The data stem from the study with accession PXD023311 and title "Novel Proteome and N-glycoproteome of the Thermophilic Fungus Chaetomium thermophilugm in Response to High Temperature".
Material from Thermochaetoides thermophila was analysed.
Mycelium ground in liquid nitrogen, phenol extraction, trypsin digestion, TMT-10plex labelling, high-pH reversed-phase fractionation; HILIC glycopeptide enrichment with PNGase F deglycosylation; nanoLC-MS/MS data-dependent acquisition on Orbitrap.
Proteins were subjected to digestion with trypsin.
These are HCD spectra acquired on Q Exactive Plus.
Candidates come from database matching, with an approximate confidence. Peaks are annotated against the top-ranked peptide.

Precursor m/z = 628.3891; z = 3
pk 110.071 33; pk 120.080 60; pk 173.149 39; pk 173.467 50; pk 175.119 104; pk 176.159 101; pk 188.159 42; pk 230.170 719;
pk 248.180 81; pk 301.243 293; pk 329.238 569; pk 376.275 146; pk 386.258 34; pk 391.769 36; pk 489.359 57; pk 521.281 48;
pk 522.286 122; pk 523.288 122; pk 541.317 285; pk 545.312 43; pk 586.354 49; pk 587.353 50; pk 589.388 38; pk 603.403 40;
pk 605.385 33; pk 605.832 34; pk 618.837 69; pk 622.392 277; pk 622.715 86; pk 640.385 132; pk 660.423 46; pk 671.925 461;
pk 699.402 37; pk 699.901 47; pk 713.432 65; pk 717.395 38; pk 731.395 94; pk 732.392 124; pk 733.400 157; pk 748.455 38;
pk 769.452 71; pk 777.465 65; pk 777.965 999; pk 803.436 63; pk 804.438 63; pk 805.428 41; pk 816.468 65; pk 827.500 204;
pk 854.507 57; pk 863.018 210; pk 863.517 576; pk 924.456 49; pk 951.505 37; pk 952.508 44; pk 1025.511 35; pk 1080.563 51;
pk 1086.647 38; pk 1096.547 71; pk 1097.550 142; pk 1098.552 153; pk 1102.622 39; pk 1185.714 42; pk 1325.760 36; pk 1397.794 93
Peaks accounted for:
376.275 y1 +K[TMT6plex]
489.359 y2 +L
603.403 y3 +N
622.392 y6^2 +PK[TMT6plex]E[Carbamidomethyl]
671.925 y7^2 +V
777.965 y9^2 +PD
329.238 b1 +[TMT6plex]-V
541.317 b3 +PD
640.385 b4 +V
769.452 y9-NH3^2
301.243 a1
622.715 p-NH3^3
230.170 cleaved tag
Top hit: [TMT6plex]-VPDVPK[TMT6plex]E[Carbamidomethyl]NLK[TMT6plex] (favoured, 70%)